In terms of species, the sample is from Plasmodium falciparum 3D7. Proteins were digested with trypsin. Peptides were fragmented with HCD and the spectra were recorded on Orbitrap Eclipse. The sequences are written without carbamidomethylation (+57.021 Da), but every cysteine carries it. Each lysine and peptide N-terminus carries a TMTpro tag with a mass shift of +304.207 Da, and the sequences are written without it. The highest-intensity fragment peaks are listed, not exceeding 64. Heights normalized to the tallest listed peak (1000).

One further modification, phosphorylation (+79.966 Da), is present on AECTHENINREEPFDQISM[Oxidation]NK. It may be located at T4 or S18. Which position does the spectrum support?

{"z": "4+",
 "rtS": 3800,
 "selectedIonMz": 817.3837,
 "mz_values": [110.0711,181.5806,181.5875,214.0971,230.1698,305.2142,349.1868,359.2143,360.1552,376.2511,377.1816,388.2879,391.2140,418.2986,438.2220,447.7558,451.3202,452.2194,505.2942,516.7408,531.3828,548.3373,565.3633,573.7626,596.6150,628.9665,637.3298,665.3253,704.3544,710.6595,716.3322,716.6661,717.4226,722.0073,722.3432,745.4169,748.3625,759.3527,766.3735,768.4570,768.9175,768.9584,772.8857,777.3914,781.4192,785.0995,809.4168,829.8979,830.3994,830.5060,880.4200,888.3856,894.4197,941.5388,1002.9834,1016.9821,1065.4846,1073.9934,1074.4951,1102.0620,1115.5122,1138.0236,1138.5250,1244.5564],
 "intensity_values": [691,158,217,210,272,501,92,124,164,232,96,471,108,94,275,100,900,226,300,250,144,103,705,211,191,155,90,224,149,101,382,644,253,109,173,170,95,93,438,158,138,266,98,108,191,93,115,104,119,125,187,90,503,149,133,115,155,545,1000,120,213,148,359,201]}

It sits on S18: AECTHENINREEPFDQIS[Phospho]M[Oxidation]NK. It is S18, and not T4, that fits b(4) at 766.3735, b(12)(2+) at 894.4197 and b(15)(2+) at 1073.9934.

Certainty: very high, 99%
Marked peaks:
imm. H: 110.07
cleaved tag: 305.21
PFD internal: 360.16
b(1): 376.25
y(4)-98(2+): 391.21
y(5)-98(2+): 447.76
y(1): 451.32
b(5)(2+): 452.22
b(2): 505.29
b(6)(2+): 516.74
y(2)-17: 548.34
y(2): 565.36
b(7)(2+): 573.76
b(12)(3+): 596.62
b(13)(3+): 628.97
a(3): 637.33
b(3): 665.33
b(15)(3+): 716.33
b(15)(3+) 13C: 716.67
b(4)-18: 748.36
b(4): 766.37
y(4)-98: 781.42
b(11)(2+): 829.90
b(11)(2+) 13C: 830.40
b(12)(2+): 894.42
b(15)-17(2+): 1065.48
b(15)(2+): 1073.99
b(15)(2+) 13C: 1074.50
b(16)(2+): 1138.02
b(16)(2+) 13C: 1138.53